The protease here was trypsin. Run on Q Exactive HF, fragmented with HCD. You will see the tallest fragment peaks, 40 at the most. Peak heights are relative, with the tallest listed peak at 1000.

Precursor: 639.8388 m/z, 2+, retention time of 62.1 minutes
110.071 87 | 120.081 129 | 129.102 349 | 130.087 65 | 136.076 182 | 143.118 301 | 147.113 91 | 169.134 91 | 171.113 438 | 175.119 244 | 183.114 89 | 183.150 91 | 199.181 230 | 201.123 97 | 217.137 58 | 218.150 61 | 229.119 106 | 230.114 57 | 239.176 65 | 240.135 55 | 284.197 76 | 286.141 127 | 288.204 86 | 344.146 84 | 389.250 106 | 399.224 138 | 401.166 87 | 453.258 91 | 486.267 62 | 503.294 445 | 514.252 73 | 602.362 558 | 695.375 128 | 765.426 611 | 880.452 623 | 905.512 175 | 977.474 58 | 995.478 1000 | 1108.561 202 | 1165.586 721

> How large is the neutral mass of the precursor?
1277.663 Da, found by subtracting 1.00728 from the m/z and multiplying the difference by 2.

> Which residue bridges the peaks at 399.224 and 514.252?
Observed 115.028, residue mass 115.027, matched to aspartate (D).

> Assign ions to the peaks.
175.119 y1 +R; 288.204 y2 +I; 389.250 y3 +T; 503.294 y4 +N; 602.362 y5 +V; 765.426 y6 +Y; 880.452 y7 +D; 995.478 y8 +D; 1108.561 y9 +L; 1165.586 y10 +G; 171.113 b2 +IG; 284.197 b3 +L; 399.224 b4 +D; 514.252 b5 +D; 486.267 y4-NH3; 977.474 y8-H2O; 143.118 a2; 201.123 internal LD-CO; 229.119 internal LD; 286.141 internal GLD; 344.146 internal LDD; 401.166 internal GLDD; 136.076 imm Y

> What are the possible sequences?
IGLDDYVNTIR (0.99)

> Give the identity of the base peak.
That's y8 at m/z 995.478, in other words the last 8 residues (DDYVNTIR), charge 1+.